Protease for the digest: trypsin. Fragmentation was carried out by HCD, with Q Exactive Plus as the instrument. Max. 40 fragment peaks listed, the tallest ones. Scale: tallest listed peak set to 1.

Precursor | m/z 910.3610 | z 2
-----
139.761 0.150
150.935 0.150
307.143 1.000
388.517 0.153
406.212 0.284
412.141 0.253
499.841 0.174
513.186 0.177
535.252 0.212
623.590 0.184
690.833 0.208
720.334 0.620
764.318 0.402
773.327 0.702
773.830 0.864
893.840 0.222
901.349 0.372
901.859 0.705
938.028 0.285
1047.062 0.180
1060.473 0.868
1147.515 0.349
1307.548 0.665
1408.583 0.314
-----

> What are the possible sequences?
{"NC[+57.0215]HTC[+57.0215]SPGADGQEVC[+57.0215]K": "very high"}

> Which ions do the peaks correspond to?
307.14 [y2] | 406.21 [y3] | 535.25 [y4] | 720.33 [y6] | 1060.47 [y10] | 1147.52 [y11] | 1307.55 [y12] | 1408.58 [y13] | 773.33 [y14^2] | 412.14 [b3] | 513.19 [b4] | 764.32 [y14-H2O^2] | 901.35 [p-H2O^2] | 901.86 [p-NH3^2] | 773.83 [y14^2 M+1]

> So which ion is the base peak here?
The ion observed at m/z 307.143 is y2. It represents the last 2 residues (CK), charge 1+.

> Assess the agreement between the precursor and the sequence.
From the calculated m/z, 910.3615, an error of -0.5 ppm follows.

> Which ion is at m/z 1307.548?
At m/z 1307.548 the ion is y12, which denotes the last 12 residues (CSPGADGQEVCK), charge 1+.